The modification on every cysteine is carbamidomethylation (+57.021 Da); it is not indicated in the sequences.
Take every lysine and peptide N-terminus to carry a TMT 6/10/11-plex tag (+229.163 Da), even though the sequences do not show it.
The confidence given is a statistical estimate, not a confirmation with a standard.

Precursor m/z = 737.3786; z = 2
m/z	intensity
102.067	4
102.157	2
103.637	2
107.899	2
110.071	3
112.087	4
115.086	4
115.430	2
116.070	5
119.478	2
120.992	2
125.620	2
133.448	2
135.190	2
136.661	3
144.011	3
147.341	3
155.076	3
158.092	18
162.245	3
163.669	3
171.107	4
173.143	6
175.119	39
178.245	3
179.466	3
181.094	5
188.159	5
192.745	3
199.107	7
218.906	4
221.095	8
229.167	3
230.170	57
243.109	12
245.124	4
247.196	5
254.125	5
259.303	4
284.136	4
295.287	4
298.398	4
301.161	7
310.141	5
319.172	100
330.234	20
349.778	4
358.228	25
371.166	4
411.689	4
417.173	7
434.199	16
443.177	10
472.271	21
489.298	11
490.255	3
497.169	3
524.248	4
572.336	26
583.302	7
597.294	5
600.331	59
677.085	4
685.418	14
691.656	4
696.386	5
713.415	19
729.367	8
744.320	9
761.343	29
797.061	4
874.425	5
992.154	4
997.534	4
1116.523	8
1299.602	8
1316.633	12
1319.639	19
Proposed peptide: QNQIPTEDGSR (secure, 99%)
Monoisotopic mass: 1472.7422 Da; Share of listed intensity explained: 69%; From protein: Actin-histidine N-methyltransferase (SETD3, Q86TU7); Residues: 255-265; Protein's organism: Homo sapiens; Precursor neutral mass: 1472.743 Da
Peak annotations: 319.172 y3, 600.331 b3, 230.170 intact tag, 175.119 y1, 761.343 y7, 572.336 a3, 358.228 b1, 472.271 b2, 330.234 a1, 713.415 b4, 158.092 y1-NH3, 434.199 y4, 685.418 a4, 243.109 int(NQ), 443.177 int(PTED), 744.320 y7-NH3, 1116.523 y10, 301.161 y3-H2O, 583.302 b3-NH3, 199.107 int(PT), 417.173 y4-NH3, 874.425 y8, 696.386 b4-NH3, 112.087 immonium R-NH3, 245.124 y2-NH3

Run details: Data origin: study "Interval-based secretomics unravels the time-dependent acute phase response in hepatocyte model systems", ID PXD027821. Sample origin: Homo sapiens. The study measures time-resolved protein secretion of the hepatocyte cell lines HepG2 and HepaRG after acute-phase stimulation with IL1b or IL6, using short serum-free collection windows over several days. It also tests ADAM and matrix metalloprotease inhibitors, such as TAPI-0, for their effect on cell surface shedding. Samples were multiplexed with TMT labels. Conditions of this sample: material: secretome (cell culture supernatant). The digesting enzyme was trypsin. Source instrument: Q Exactive.